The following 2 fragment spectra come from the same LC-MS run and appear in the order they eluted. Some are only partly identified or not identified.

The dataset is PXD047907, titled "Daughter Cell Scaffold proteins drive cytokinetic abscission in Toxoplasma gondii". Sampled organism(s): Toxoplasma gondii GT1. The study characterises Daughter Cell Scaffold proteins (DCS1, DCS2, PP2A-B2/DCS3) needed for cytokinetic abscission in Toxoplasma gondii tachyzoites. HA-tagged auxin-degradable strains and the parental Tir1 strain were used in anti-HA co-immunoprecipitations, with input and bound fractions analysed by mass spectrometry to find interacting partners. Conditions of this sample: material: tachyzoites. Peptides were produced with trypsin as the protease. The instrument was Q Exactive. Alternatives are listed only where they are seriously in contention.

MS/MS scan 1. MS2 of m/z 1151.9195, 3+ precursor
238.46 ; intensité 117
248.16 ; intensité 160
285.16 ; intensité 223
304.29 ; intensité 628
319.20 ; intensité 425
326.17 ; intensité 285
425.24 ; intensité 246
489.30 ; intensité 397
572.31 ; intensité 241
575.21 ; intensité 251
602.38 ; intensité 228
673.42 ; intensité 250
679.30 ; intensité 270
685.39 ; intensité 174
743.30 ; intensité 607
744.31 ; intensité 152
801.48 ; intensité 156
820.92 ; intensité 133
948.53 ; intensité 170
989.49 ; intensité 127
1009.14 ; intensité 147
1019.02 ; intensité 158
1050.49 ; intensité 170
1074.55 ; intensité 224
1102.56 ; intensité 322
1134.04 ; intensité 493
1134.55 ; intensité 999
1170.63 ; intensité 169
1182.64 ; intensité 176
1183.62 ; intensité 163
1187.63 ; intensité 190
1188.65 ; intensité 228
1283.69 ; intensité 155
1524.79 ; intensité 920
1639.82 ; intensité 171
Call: QGVFAPIDVFIPAGPTGM(+15.99)DPGSTSFFQALGIATK (85%); something unlisted (15%)
Fragment ions:
y2+	248.16
y3+	319.20
y5+	489.30
y6+	602.38
y7+	673.42
y8+	801.48
y9+	948.53
y11+	1182.64
y12+	1283.69
y15+	1524.79
y16+	1639.82
y23++	1134.04
b3+	285.16
b10+	1074.55
b11+	1187.63
b11-NH3+	1170.63
internal-PID	326.17
internal-PIDVFI	685.39
y23++ 13C	1134.55

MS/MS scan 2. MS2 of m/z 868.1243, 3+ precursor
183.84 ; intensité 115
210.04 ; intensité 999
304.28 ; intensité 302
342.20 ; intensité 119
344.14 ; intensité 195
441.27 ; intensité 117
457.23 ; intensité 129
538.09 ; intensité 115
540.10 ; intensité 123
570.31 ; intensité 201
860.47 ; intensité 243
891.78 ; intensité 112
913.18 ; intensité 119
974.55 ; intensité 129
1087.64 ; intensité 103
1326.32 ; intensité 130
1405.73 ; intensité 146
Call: VEDLLPEDFSTQAALLEEALSIAK (60%); something unlisted (40%)
Fragment ions:
y8+	860.47
b3+	344.14
b4+	457.23
b5+	570.31